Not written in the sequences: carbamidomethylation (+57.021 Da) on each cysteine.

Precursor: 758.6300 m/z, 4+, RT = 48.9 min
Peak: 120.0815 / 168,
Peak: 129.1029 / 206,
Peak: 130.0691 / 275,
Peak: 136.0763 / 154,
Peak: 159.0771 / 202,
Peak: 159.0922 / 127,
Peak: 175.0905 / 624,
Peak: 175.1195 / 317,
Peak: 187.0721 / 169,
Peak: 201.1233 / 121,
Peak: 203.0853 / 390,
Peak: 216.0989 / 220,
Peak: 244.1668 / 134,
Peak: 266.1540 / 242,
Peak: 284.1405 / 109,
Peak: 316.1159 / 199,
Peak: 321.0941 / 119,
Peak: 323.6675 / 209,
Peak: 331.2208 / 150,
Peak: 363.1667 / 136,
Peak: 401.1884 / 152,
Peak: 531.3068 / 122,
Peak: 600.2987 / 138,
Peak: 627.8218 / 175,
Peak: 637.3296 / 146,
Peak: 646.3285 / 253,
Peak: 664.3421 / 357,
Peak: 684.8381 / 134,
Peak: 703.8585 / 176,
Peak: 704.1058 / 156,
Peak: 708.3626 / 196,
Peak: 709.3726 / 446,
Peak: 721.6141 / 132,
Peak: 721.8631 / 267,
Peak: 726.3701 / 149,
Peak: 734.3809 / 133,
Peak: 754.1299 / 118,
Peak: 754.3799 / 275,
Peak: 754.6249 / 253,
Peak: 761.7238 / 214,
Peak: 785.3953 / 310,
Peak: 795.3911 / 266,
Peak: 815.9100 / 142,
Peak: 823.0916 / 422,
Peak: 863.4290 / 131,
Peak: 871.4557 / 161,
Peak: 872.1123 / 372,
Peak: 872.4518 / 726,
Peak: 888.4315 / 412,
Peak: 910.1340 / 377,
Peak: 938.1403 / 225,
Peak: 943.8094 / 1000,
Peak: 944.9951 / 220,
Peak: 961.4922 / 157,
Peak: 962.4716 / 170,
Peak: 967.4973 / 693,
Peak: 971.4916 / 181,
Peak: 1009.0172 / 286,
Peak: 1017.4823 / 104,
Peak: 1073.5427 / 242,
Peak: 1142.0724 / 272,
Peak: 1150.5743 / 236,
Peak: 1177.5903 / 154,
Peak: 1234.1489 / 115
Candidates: {"MATNFLAHEKIWFDKFKYDDAERR": "99%"}
Modifications: none | Monoisotopic mass: 3030.4810 Da | Intensity explained: 68% | Organism: Homo sapiens | Neutral mass: 3030.491 Da
Fragment assignments: 943.8094 is y22^3, 872.4518 is y20^3 isotope, 967.4973 is y23^3, 175.0905 is a2, 823.0916 is y19^3, 888.4315 is y13^2, 203.0853 is b2, 910.1340 is y21^3, 872.1123 is y20^3, 664.3421 is y10^2, 175.1195 is y1, 785.3953 is y18^3, 1009.0172 is y15^2, 754.3799 is precursor-NH3^4, 1142.0724 is y17^2, 721.8631 is b12^2, 754.6249 is precursor-NH3^4 isotope, 646.3285 is y5, 1073.5427 is y16^2, 266.1540 is y4^2, 216.0989 is int(TN), 761.7238 is y17^3, 323.6675 is y5^2, 159.0771 is int(DA-CO), 316.1159 is int(DAE), 187.0721 is int(DA), 120.0815 is imm. F, 136.0763 is imm. Y, 1177.5903 is y18^2, 331.2208 is y2, 600.2987 is y9^2, 363.1667 is int(TNF), 159.0922 is imm. W, 531.3068 is y4, 754.1299 is precursor-H2O^4

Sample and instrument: Organism: Homo sapiens. Protein cleavage by trypsin. MS2 fragmentation method: HCD.